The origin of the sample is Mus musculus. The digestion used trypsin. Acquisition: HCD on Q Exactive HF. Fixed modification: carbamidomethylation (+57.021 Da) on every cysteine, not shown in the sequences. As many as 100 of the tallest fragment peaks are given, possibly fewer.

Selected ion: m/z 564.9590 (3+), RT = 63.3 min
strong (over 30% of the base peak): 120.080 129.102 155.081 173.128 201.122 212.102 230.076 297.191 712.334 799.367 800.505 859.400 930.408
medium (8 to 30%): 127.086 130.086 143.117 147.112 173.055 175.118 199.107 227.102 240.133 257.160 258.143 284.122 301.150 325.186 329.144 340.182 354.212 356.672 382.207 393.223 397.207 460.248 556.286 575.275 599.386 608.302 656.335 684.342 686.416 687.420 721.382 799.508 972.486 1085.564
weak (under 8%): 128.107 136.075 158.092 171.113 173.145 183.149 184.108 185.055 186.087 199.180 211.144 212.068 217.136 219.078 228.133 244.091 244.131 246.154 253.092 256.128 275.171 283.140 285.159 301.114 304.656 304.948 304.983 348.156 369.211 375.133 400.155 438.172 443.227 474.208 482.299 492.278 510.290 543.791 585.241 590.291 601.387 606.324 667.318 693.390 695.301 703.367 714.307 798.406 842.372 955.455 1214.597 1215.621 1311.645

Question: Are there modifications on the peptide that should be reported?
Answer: The answer is no.

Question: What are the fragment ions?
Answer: 147.11 = y1 | 275.17 = y2 | 460.25 = y4 | 575.28 = y5 | 712.33 = y6 | 356.67 = y6^2 | 859.40 = y7 | 972.49 = y8 | 1085.56 = y9 | 1214.60 = y10 | 656.34 = y11^2 | 798.41 = y15^2 | 155.08 = b2 | 212.10 = b3 | 325.19 = b4 | 382.21 = b5 | 608.30 = b7 | 721.38 = b8 | 129.10 = y1-18 | 130.09 = y1-17 | 257.16 = y2-18 | 258.14 = y2-17 | 443.23 = y4-17 | 695.30 = y6-17 | 348.16 = y6-17^2 | 842.37 = y7-17 | 955.46 = y8-17 | 590.29 = b7-18 | 703.37 = b8-18 | 1215.62 = b12-18 | 127.09 = a2 | 184.11 = a3 | 297.19 = a4 | 354.21 = a5 | 693.39 = a8 | 228.13 = internal-GGL | 284.12 = internal-GPE | 301.11 = internal-DGQ | 340.18 = internal-PEL | 397.21 = internal-LGPE | 438.17 = internal-HDGQ | 120.08 = F immonium

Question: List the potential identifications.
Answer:
  PGGLGPELLFHDGQQK [very strong]

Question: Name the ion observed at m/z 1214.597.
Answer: At m/z 1214.597 the ion is y10, which denotes the last 10 residues (ELLFHDGQQK), charge 1+.

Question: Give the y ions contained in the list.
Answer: y1, y2, y4, y5, y6, y7, y8, y9, y10, y11 and y15.

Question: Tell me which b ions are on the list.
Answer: b2, b3, b4, b5, b7 and b8.